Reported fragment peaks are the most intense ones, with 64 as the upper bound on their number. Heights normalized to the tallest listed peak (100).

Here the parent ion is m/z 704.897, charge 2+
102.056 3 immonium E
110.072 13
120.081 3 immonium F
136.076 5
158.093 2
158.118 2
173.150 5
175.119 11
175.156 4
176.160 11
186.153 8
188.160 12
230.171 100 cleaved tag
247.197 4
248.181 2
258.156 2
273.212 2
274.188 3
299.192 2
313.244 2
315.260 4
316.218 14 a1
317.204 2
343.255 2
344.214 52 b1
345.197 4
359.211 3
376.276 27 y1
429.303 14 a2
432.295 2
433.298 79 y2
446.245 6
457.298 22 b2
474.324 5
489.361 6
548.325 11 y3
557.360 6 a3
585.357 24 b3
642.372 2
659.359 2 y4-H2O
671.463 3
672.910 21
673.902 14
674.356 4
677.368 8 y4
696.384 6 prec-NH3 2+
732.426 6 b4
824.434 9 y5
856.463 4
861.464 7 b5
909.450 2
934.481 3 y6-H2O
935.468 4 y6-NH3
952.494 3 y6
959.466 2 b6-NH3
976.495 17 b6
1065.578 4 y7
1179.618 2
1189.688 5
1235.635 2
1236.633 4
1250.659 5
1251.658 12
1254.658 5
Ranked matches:
1) [TMT6plex]-NLQFEDGK[TMT6plex] (prob. 0.99)
Modified residues: a TMT 6/10/11-plex tag on the N-terminus and a TMT 6/10/11-plex tag on K8
Formula: C57[13C]8H103N13[15N]2O19
Calculated monoisotopic mass: 1407.7764 Da
Cleavages seen: 7 of 7
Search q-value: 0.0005
Source protein: Mitochondrial 10-formyltetrahydrofolate dehydrogenase (Aldh1l2, Q8K009)
Measured neutral mass: 1407.779 Da
Residues the ladder does not order: none

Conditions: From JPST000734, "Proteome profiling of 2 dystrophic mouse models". Organism of origin: Mus musculus. Sample details: strain: C57BL/6 background; material: tibialis anterior muscle; health: mixed: healthy and Duchenne muscular dystrophy models; time: 80 weeks of age; multiplexed genotypes: wild type, mdx, mdx52 (3 mice each); fraction: IEF fraction 45. The peptides come from proteins digested with trypsin. Mass spectrometer: Q Exactive. Fragmentation method: HCD.